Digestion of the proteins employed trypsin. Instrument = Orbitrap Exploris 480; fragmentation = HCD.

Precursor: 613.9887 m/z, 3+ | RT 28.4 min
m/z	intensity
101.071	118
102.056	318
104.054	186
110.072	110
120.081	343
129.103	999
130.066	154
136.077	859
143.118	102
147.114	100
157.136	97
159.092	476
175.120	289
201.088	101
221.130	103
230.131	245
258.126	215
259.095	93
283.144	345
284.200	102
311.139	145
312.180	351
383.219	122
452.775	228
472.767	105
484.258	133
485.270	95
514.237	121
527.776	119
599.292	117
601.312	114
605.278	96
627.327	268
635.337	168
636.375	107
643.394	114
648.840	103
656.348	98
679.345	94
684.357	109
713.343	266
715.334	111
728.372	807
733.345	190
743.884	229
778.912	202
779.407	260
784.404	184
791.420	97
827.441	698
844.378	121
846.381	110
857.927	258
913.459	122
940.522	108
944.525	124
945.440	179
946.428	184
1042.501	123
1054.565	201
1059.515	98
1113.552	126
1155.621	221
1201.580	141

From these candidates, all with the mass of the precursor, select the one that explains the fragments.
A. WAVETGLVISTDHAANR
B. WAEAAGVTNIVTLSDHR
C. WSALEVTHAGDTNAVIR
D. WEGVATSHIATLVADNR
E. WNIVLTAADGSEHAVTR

B, which is WAEAAGVTNIVTLSDHR.

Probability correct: 99%
Peak labels: 102.056 -> imm. E; 110.072 -> imm. H; 159.092 -> imm. W; 175.120 -> y1; 230.131 -> a2; 258.126 -> b2; 312.180 -> y2; 485.270 -> y14^3; 514.237 -> y4; 527.776 -> y9^2; 627.327 -> y5; 656.348 -> y12^2; 728.372 -> y6; 827.441 -> y7; 940.522 -> y8; 1054.565 -> y9; 1155.621 -> y10